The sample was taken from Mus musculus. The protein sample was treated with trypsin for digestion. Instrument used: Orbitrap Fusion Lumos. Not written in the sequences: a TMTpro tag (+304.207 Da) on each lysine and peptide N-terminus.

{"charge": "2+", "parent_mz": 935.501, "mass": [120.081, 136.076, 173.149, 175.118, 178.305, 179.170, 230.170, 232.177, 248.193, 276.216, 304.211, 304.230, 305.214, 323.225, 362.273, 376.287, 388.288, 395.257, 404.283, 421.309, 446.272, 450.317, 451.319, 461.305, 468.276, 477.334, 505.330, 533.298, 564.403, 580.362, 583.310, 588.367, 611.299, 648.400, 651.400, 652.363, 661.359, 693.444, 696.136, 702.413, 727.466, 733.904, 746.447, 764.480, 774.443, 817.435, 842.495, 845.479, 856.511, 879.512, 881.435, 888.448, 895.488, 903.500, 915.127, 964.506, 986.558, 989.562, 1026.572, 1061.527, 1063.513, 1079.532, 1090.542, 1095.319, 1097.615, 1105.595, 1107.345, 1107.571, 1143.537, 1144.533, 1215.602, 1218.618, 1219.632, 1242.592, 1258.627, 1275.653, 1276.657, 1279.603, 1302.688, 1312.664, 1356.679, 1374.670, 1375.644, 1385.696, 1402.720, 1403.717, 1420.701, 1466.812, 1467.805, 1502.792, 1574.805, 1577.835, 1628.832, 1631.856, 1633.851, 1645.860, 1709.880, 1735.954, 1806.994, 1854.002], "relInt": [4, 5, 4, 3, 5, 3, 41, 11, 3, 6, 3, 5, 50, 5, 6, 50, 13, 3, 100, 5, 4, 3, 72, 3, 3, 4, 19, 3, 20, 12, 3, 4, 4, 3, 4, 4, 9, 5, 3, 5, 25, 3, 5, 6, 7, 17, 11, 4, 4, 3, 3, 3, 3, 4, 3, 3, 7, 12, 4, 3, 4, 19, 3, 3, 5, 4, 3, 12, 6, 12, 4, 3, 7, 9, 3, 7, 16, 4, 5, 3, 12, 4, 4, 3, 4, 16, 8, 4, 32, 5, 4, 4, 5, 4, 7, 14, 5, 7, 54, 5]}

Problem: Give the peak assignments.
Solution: 451.319 y1, 564.403 y2, 727.466 y3, 842.495 y4, 989.562 y5, 404.283 b1, 505.330 b2, 652.363 b3, 881.435 b5, 1143.537 b7, 1402.720 y9-CH4SO, 588.367 b3-CH4SO, 702.413 b4-CH4SO, 817.435 b5-CH4SO, 964.506 b6-CH4SO, 1079.532 b7-CH4SO, 1242.592 b8-CH4SO, 376.287 a1, 477.334 a2, 903.500 precursor-CH4SO++, 120.081 immonium F, 136.076 immonium Y, 305.214 whole tag

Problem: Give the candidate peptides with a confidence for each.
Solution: VTM(ox)NDFDYLK
Confidence in the match: firm
Close rivals: none